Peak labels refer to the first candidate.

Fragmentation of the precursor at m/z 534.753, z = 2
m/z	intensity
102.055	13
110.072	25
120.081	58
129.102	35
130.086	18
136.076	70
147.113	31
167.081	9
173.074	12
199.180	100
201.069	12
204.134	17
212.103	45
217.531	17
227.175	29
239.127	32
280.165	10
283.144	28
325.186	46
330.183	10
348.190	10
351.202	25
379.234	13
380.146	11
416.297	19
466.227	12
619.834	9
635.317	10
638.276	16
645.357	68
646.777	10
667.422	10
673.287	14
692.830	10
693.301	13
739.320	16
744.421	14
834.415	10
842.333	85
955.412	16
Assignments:
147.113 y1
204.134 y2
351.202 y3
466.227 y4
638.276 y6
739.320 y7
842.333 y8
955.412 y9
227.175 b2
330.183 b3
129.102 y1-H2O
130.086 y1-NH3
199.180 a2
120.081 immonium F
Match: LLCTGDDFGK, high
Calculated mass: 1067.4957 Da | Share of listed intensity explained: 46% | Bond coverage: 8 of 9 | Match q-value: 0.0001 | Stretches of unproven order: G5-D6

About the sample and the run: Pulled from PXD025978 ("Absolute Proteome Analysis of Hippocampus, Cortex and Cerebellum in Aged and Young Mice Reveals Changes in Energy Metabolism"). The sample was taken from Mus musculus. Sample conditions: strain: C57BL/10J; extract: SDS lysate, MED FASP LysC and trypsin digest. The protein sample was treated with trypsin for digestion. Instrument: Q Exactive HF, HCD.